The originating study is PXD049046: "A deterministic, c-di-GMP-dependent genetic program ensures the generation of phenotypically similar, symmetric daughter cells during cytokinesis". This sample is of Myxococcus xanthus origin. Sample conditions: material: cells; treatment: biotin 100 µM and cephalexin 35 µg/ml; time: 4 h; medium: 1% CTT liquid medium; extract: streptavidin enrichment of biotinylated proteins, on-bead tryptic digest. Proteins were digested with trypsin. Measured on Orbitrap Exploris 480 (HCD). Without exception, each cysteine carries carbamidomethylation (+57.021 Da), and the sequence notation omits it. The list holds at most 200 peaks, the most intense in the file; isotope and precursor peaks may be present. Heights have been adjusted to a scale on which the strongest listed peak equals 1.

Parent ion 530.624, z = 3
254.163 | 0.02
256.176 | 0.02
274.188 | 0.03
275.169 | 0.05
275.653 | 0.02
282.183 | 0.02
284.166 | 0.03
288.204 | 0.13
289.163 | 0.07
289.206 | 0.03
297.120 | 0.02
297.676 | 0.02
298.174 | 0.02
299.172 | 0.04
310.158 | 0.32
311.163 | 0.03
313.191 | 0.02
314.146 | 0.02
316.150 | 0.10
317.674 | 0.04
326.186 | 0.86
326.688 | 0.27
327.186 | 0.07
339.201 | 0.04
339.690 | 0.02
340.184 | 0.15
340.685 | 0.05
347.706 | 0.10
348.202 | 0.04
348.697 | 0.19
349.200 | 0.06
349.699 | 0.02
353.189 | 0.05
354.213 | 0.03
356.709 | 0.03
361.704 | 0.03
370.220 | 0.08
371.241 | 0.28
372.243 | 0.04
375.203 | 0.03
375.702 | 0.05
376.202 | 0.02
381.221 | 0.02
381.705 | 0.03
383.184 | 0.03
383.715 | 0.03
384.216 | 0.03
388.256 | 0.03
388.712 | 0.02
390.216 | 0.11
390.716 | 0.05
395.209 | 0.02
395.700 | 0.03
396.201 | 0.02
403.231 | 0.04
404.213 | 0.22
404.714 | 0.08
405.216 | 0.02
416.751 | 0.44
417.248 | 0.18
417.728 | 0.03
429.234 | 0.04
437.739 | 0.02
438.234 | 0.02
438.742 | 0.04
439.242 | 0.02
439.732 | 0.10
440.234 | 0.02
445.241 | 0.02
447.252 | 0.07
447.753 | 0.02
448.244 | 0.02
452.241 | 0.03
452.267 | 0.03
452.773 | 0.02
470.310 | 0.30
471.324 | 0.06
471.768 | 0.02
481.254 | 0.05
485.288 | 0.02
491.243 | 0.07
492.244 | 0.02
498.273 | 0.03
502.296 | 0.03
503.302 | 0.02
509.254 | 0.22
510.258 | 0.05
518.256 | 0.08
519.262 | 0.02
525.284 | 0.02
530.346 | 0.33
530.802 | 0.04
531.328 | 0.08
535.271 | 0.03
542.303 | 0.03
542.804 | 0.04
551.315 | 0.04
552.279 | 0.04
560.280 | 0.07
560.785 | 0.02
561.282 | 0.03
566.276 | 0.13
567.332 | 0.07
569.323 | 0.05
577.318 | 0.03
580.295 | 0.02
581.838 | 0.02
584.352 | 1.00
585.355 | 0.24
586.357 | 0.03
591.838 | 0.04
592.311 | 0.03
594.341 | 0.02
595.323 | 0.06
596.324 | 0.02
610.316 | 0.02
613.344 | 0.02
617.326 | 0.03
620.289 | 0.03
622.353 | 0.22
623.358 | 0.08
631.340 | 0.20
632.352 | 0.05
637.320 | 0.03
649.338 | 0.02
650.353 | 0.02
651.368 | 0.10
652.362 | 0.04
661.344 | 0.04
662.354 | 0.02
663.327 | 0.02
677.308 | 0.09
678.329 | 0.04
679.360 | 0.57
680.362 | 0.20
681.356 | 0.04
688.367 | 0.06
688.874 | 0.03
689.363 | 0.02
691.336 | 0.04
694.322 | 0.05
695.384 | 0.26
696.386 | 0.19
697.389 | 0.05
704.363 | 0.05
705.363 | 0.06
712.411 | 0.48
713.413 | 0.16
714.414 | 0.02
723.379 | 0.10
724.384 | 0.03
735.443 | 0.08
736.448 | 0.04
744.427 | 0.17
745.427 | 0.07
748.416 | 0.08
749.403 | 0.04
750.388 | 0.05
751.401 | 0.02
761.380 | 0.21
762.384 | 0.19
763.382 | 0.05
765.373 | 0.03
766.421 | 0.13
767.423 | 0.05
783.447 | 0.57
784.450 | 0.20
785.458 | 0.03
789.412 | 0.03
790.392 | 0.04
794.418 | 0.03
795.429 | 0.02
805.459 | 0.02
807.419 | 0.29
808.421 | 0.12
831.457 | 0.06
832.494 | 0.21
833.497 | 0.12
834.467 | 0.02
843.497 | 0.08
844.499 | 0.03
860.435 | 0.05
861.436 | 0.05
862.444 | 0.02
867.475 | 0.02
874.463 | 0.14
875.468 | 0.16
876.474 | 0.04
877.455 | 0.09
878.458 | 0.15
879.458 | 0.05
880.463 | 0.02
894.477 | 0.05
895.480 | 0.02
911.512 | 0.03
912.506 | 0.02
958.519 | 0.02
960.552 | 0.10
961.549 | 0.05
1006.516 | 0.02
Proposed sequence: GPK[Biotin]GLQAQNVRPV
ID confidence: 0.80
Also possible: none
Marked peaks:
254.163  internal-RP
256.176  internal-VR
284.166  y5-NH3++
299.172  internal-GLQ
314.146  internal-AQN
340.184  b5++
340.685  b5++ iso1
354.213  y3-NH3
356.709  y6++
370.220  internal-NVR
371.241  y3
372.243  y3 iso1
383.715  y7-NH3++
395.209  b6-H2O++
395.700  b6-NH3++
396.201  b6-NH3++ iso1
404.213  b6++
404.714  b6++ iso1
405.216  b6++ iso2
439.732  b7++
440.234  b7++ iso1
470.310  y4
491.243  b3-H2O
492.244  b3-H2O iso1
509.254  b3
510.258  b3 iso1
525.284  internal-K[Biotin]GL
566.276  b4
584.352  y5
585.355  y5 iso1
586.357  y5 iso2
610.316  b10++
651.368  a5
661.344  b5-H2O
679.360  b5
680.362  b5 iso1
688.367  b11++
688.874  b11++ iso1
695.384  y6-NH3
696.386  y6-NH3 iso1
697.389  y6-NH3 iso2
712.411  y6
713.413  y6 iso1
714.414  y6 iso2
766.421  y7-NH3
767.423  y7-NH3 iso1
783.447  y7
784.450  y7 iso1
785.458  y7 iso2
789.412  b6-H2O
790.392  b6-NH3
795.429  parent++
807.419  b6
808.421  b6 iso1
861.436  b7-NH3
862.444  b7-NH3 iso1
878.458  b7
879.458  b7 iso1
880.463  b7 iso2
894.477  y8-NH3
895.480  y8-NH3 iso1
911.512  y8
1006.516  b8